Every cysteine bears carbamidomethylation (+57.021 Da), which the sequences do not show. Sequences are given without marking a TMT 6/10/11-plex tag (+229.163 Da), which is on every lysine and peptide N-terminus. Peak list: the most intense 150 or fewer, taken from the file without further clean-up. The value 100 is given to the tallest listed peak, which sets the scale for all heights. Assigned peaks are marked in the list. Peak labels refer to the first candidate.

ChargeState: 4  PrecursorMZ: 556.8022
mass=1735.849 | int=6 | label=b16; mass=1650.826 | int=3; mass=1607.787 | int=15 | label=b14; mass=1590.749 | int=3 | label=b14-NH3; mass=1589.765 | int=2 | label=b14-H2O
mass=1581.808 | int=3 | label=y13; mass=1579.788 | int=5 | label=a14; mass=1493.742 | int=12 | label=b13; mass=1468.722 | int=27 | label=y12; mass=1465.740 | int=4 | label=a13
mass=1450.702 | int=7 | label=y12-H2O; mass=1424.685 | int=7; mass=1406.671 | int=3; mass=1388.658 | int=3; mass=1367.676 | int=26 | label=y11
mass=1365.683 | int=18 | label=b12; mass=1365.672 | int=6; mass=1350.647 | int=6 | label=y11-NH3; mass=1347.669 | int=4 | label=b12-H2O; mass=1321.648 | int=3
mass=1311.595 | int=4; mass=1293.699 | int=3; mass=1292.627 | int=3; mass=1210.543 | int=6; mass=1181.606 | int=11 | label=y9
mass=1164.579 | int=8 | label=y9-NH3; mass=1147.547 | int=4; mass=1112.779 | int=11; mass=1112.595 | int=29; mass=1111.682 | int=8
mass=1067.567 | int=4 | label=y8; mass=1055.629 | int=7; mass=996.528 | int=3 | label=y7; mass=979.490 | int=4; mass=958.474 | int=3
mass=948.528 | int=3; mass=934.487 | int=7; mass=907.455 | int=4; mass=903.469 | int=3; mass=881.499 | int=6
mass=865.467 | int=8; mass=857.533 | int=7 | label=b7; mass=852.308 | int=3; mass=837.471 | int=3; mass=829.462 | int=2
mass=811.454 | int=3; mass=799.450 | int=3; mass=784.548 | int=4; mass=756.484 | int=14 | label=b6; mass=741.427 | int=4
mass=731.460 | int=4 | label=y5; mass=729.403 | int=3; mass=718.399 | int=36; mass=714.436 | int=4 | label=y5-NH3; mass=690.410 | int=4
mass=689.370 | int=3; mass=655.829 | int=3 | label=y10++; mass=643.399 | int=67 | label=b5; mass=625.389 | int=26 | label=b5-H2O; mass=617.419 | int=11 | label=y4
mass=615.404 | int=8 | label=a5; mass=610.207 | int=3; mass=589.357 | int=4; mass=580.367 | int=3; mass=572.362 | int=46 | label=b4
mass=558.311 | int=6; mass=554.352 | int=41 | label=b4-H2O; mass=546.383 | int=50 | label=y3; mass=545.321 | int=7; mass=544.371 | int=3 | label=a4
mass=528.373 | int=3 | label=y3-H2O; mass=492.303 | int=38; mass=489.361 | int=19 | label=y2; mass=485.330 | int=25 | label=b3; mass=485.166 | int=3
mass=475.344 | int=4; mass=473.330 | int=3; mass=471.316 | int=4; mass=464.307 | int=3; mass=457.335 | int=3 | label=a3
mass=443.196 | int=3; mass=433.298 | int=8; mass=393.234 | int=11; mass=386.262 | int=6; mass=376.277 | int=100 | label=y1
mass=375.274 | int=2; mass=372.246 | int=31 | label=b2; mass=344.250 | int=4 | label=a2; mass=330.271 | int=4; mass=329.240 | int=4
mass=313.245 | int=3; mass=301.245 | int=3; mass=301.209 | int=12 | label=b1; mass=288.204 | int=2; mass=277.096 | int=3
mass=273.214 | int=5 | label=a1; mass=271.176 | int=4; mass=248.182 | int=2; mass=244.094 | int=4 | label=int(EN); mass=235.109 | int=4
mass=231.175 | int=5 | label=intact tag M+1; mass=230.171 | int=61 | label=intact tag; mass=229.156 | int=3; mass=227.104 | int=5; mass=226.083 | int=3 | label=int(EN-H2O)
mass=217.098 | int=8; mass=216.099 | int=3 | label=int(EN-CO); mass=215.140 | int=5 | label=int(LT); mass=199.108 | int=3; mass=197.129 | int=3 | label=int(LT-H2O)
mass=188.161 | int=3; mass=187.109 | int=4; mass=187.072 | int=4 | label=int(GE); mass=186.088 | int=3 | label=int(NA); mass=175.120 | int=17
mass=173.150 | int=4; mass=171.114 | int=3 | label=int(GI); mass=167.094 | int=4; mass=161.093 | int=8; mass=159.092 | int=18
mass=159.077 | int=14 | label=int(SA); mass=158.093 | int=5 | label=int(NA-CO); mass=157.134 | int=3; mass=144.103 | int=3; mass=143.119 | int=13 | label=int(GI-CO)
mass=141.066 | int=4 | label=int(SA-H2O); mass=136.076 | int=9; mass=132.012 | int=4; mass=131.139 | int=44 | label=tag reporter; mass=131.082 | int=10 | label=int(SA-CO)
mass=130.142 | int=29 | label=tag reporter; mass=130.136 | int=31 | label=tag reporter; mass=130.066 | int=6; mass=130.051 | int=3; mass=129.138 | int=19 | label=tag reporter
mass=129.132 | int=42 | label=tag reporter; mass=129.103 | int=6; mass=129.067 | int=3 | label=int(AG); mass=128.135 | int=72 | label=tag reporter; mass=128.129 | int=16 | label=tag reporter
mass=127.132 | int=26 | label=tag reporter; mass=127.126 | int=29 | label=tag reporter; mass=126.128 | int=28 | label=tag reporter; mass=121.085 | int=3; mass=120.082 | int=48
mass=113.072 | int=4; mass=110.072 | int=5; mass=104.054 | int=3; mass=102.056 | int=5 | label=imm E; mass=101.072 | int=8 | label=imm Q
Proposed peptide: AAISALTGENADQNAGIK plus a sodium ion in place of a proton (+21.982 Da), site not determined [90%]
Measured neutral mass: 2223.180 Da

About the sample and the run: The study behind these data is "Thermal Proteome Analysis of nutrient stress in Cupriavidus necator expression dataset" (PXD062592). The biological material was derived from Cupriavidus necator H16. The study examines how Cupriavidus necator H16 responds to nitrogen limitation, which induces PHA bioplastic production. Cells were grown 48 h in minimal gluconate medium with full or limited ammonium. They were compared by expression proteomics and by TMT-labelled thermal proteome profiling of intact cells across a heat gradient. Sample conditions: strain: H16; material: cells. Enzyme: trypsin. Instrument = Q Exactive. These are deconvoluted peaks, so an ion of higher charge, the precursor included, can appear at its 1+ m/z.